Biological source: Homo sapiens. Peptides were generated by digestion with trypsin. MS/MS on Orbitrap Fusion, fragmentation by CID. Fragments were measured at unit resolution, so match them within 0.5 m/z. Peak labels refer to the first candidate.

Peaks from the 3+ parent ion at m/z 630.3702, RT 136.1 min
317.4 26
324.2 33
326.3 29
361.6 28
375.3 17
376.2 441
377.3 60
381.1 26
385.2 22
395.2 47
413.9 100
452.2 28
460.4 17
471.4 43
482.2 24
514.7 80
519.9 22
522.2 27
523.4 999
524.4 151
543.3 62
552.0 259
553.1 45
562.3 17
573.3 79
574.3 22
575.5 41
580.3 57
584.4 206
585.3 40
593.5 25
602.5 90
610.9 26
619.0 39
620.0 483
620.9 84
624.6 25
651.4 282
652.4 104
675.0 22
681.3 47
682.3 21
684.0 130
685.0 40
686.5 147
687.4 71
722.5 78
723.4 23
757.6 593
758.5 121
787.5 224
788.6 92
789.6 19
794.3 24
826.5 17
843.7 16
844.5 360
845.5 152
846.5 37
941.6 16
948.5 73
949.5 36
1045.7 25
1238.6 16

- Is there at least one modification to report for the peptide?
  Yes, the peptide bears a TMT 6/10/11-plex tag on the N-terminus and a TMT 6/10/11-plex tag on K13.

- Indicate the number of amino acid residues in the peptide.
  Peptide length = 13 residues.

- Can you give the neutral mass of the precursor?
  Mass (neutral) 1888.089 Da, computed as (m/z − 1.00728) × 3.

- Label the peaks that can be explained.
  y3²⁺ 326.3, y1 376.2, y1 M+1 377.3, b6-H2O²⁺ 413.9, b2 460.4, b7²⁺ 471.4, b8²⁺ 519.9, y2 or y7²⁺ 523.4, y8²⁺ 552.0, b3 573.3, b3 M+1 574.3, b9-H2O²⁺ 575.5, b9²⁺ 584.4, y9²⁺ 602.5, b10-H2O²⁺ 610.9, b10²⁺ 620.0, y3 651.4, y3 M+1 652.4, b11-H2O²⁺ 675.0, b11²⁺ 684.0, b4 686.5, b4 M+1 687.4, y4 722.5, y4 M+1 723.4, b12²⁺ 757.6, b5 787.5, b5 M+1 788.6, b6 844.5, b6 M+1 845.5, b7 941.6, y6 948.5, y6 M+1 949.5, y7 1045.7

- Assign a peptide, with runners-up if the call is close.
  1) (tmt)-MVIITGPPEAQFK(tmt) (prob. 0.99)

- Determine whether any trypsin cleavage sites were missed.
  Zero missed sites.